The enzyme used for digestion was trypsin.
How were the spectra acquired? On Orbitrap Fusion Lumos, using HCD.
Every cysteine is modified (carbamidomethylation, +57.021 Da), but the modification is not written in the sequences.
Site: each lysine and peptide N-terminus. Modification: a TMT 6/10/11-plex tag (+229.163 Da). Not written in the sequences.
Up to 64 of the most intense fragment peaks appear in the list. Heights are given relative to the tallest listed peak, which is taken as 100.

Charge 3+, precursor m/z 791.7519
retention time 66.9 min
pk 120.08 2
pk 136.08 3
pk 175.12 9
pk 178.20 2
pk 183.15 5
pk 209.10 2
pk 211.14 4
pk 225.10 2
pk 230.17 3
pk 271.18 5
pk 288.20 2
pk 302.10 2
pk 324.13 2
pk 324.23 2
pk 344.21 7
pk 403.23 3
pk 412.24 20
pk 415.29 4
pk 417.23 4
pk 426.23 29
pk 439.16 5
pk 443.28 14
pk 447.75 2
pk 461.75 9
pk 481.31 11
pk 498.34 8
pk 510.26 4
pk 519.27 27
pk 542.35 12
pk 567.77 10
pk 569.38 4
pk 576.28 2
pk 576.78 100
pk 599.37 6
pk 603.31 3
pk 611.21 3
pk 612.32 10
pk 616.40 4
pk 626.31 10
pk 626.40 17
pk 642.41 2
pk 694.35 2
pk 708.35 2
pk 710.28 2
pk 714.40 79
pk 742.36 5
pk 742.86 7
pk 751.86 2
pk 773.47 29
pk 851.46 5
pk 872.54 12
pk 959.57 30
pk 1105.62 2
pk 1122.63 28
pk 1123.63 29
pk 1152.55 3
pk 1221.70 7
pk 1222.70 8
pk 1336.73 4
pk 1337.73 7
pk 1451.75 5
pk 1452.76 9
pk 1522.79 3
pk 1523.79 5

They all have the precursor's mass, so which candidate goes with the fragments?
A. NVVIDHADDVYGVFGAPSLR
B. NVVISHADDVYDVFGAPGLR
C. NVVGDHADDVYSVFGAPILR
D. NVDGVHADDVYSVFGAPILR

C
The b and y ions that match come to 5 for A, 5 for B, 25 for C and 23 for D.

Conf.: 0.99
Marked peaks:
  175.12 y1
  288.20 y2
  498.34 y4
  569.38 y5
  626.40 y6
  773.47 y7
  872.54 y8
  959.57 y9
  1122.63 y10
  1221.70 y11
  1336.73 y12
  1451.75 y13
  1522.79 y14
  344.21 b1
  443.28 b2
  542.35 b3
  599.37 b4
  714.40 b5
  851.46 b6
  426.23 b6(2+)
  461.75 b7(2+)
  519.27 b8(2+)
  1152.55 b9
  576.78 b9(2+)
  626.31 b10(2+)
  271.18 y2-NH3
  481.31 y4-NH3
  417.23 b6-H2O(2+)
  510.26 b8-H2O(2+)
  567.77 b9-H2O(2+)
  742.36 b12-H2O(2+)
  415.29 a2
  183.15 internal PI-CO
  209.10 internal HA
  211.14 internal PI
  302.10 internal ADD
  324.13 internal DHA
  324.23 internal PIL
  439.16 internal DHAD
  120.08 Imm-F
  136.08 Imm-Y
  230.17 whole tag
  742.86 b12-H2O(2+) isotope
  1123.63 y10 isotope
  1222.70 y11 isotope
  1337.73 y12 isotope
  1452.76 y13 isotope
  1523.79 y14 isotope